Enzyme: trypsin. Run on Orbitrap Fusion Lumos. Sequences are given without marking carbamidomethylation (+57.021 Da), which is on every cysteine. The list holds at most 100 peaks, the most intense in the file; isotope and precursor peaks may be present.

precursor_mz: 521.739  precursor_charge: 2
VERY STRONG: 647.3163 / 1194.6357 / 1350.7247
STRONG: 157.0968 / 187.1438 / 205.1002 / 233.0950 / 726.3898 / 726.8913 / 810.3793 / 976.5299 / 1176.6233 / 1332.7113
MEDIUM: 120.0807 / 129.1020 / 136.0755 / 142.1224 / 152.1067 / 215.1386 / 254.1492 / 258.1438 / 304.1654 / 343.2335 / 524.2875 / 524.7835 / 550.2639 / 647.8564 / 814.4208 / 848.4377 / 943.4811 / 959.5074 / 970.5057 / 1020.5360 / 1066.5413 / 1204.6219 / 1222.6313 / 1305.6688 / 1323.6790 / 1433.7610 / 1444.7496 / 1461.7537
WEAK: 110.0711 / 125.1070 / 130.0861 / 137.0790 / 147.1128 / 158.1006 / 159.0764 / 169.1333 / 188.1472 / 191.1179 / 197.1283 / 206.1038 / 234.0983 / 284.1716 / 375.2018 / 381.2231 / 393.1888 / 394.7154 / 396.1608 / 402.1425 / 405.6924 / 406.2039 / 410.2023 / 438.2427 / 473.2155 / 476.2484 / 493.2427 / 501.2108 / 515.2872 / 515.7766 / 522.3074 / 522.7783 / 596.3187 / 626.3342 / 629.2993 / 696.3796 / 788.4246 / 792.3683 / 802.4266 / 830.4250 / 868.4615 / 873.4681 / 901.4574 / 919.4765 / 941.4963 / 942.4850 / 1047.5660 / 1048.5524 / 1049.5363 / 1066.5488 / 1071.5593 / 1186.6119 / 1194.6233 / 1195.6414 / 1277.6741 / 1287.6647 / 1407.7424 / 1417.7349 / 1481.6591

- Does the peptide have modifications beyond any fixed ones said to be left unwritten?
  No reportable modification.

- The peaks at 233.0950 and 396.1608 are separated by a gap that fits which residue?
  The residue matching the gap of 163.0658 is tyrosine (Y), residue mass 163.0633.

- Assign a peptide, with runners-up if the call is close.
  * TMYPGSCVK: 99%

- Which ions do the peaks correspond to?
  - 147.1128: y1
- 493.2427: y4
- 550.2639: y5
- 647.3163: y6
- 810.3793: y7
- 405.6924: y7++
- 233.0950: b2
- 396.1608: b3
- 129.1020: y1-H2O
- 130.0861: y1-NH3
- 792.3683: y7-H2O
- 205.1002: a2
- 402.1425: internal PGSC
- 501.2108: internal PGSCV
- 136.0755: imm(Y)
- 137.0790: imm(Y) iso1
- 206.1038: a2 iso1
- 234.0983: b2 iso1

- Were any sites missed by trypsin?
  None.

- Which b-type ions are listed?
  b2 and b3.

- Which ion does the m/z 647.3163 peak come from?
  The ion y6 gives the peak at m/z 647.3163; it corresponds to the last 6 residues (PGSCVK), charge 1+.

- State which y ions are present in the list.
  y1, y4, y5, y6 and y7.